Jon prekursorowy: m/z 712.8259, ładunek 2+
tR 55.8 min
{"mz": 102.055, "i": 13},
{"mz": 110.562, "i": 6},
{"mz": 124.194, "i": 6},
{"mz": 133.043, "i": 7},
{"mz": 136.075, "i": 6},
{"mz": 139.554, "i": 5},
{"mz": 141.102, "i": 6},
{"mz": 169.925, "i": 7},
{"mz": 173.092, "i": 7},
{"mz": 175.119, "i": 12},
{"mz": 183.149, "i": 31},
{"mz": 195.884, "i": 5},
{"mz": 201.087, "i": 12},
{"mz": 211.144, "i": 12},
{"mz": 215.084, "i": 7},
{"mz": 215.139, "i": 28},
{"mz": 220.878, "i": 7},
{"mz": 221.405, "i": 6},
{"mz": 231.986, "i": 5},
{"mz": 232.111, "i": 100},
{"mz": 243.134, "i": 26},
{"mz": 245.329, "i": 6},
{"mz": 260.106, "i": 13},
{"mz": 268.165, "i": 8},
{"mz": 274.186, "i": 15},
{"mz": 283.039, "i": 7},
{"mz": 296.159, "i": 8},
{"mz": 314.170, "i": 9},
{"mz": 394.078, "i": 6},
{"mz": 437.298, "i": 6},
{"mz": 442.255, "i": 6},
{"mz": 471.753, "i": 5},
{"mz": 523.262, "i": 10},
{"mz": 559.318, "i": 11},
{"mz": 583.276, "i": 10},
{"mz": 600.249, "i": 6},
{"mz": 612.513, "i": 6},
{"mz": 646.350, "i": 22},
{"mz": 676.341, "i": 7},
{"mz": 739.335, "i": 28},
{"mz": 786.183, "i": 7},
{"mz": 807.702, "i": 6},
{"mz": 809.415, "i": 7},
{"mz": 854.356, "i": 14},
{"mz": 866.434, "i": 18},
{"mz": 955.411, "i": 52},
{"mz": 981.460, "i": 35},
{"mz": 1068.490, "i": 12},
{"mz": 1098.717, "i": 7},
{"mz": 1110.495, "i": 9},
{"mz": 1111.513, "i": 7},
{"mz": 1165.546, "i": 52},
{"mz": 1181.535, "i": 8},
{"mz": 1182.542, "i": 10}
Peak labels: y1 at 175.119; y4 at 523.262; y6 at 739.335; y7 at 854.356; y8 at 955.411; y9 at 1068.490; y10 at 1165.546; y10^2+ at 583.276; b2 at 260.106; a1 at 133.043; a2 at 232.111; internal PL-28 at 183.149; internal PL at 211.144; internal LT at 215.139; immonium E at 102.055
Match: C[+57.0215]VPLTDSESNFR
Probability: 0.99
Not ruled out: -
Elemental formula: C59H93N17O22S | Precursor error: -2.1 ppm | Intensity explained: 53% | Cleavages seen: 7 of 11 | Protein's organism: Sparus aurata | Observed mass: 1423.637 Da | Stretches of unproven order: C1-V2, S7-E8, S9-F11

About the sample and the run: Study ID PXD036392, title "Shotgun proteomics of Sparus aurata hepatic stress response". In terms of species, the sample is from Sparus aurata. Recorded for this sample: material: liver; trial: net handling; time: 45 days. Peptides were generated by digestion with trypsin. What were the spectra measured on? Q Exactive.